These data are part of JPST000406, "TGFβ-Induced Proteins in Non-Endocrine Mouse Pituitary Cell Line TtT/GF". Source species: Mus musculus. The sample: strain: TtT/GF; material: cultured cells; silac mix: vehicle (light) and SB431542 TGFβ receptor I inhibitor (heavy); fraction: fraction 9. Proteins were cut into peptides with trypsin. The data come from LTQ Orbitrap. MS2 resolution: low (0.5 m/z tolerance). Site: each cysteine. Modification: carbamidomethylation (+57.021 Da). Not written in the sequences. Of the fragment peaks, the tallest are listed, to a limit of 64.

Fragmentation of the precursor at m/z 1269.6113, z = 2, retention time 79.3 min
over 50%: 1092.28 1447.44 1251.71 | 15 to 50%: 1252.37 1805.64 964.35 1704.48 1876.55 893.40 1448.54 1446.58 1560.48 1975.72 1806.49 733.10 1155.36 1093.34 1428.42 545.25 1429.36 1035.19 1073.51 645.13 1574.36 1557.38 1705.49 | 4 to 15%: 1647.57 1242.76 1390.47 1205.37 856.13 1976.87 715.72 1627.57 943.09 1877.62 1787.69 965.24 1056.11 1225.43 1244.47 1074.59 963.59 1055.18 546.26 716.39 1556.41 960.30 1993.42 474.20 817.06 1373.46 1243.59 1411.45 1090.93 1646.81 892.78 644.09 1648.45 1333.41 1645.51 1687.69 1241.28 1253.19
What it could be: {"QAFTDVATGSLGQGLGAACGMAYTGK(+6)": "almost certain"}
Modified residues: a heavy SILAC label on K26
Formula: C101[13C]6H170N30O37S2
Explained intensity: 69%
Cleavages seen: 14 of 25
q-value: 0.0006
Source protein: Transketolase (Tkt, P40142)
Residues: 115-140
Organism: Mus musculus
Neutral mass: 2537.208 Da
Annotation: y4 at 474.20; y5 at 545.25; y8 at 893.40; y9 at 964.35; y10 at 1035.19; y11 at 1092.28; y12 at 1205.37; y14 at 1390.47; y15 at 1447.44; y16 at 1560.48; y17 at 1647.57; y18 at 1704.48; y19 at 1805.64; y20 at 1876.55; b14 at 1333.41; b15 at 1446.58; b17 at 1574.36; b18 at 1645.51; y14-NH3 at 1373.46; y18-NH3 at 1687.69; b6-H2O at 644.09; b6-NH3 at 645.13; b8-NH3 at 817.06; b10-H2O at 960.30; b15-H2O at 1428.42; b17-H2O at 1556.41; b18-H2O at 1627.57; y7 or b7 at 733.10; b19-H2O or y19-H2O at 1787.69; y21 or b21-H2O at 1975.72; y9 13C at 965.24; y11 13C at 1093.34; b15-H2O 13C at 1429.36; y15 13C at 1448.54; y17 13C at 1648.45; y18 13C at 1705.49; y19 13C at 1806.49; y20 13C at 1877.62